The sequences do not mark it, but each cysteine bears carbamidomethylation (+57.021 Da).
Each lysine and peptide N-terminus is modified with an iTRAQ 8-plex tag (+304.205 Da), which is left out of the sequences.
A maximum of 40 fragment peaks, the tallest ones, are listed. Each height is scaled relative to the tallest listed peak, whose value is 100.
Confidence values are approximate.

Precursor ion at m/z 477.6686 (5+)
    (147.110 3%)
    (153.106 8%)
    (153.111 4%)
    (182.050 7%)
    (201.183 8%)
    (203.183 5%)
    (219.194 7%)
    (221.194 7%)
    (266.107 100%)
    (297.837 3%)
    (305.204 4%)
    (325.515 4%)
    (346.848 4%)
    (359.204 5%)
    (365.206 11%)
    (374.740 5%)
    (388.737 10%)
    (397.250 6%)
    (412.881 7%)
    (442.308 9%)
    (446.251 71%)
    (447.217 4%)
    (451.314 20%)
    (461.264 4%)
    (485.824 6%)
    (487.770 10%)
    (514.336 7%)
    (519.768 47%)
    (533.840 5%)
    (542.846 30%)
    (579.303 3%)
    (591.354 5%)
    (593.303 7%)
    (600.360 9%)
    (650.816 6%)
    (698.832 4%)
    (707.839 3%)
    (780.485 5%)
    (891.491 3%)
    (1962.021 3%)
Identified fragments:
451.314	y1
442.308	y2++
485.824	y3++
514.336	y4++
542.846	y5++
600.360	y6++
388.737	b4++
891.491	b5
446.251	b5++
519.768	b6++
593.303	b7++
650.816	b8++
707.839	b10++
533.840	y5-H2O++
591.354	y6-H2O++
698.832	b10-H2O++
Best hit: RAPFDM[Oxidation]FDGGSKK
Assignment confidence: very strong
Also possible: none
Mods: oxidation on M6 | Precursor error: -0.8 ppm | Share of listed intensity explained: 52% | Bonds covered: 9 of 12 | Order not shown by the fragments: R1-F4

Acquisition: The origin of the sample is Phaeodactylum tricornutum. Sample details: material: cells; fraction: fraction 2. The spectra were recorded on LTQ Orbitrap Velos.